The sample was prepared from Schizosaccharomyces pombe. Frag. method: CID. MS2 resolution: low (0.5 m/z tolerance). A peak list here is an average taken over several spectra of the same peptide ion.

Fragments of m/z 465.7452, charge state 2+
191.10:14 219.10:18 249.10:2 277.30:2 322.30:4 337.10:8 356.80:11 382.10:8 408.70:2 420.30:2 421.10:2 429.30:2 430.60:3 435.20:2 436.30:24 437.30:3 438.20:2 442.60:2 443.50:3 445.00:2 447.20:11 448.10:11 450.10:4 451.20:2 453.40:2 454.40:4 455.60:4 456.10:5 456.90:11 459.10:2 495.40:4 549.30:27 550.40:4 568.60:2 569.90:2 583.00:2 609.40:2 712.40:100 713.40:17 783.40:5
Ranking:
- FAYLNFR, 0.99
Matched intensity: 74%
Backbone bonds with an ion: 5 of 6
Protein: Uncharacterized RNA-binding protein P16F5.06 (SPBP16F5.06, Q9HFE6)
Protein positions: 49-55
Taxon: Schizosaccharomyces pombe
Order not shown by the fragments: F6-R7
Fragment matches:
191.10 14 a2
219.10 18 b2
249.10 2 ?
277.30 2 ?
322.30 4 y2
337.10 8 ?
356.80 11 y5++
382.10 8 b3
408.70 2 ?
420.30 2 ?
421.10 2 ?
429.30 2 ?
430.60 3 ?
435.20 2 ?
436.30 24 y3
437.30 3 y3 M+1
438.20 2 ?
442.60 2 ?
443.50 3 ?
445.00 2 ?
447.20 11 ?
448.10 11 ?
450.10 4 ?
451.20 2 ?
453.40 2 ?
454.40 4 ?
455.60 4 ?
456.10 5 ?
456.90 11 precursor-H2O++
459.10 2 ?
495.40 4 b4
549.30 27 y4
550.40 4 y4 M+1
568.60 2 ?
569.90 2 ?
583.00 2 ?
609.40 2 ?
712.40 100 y5
713.40 17 y5 M+1
783.40 5 y6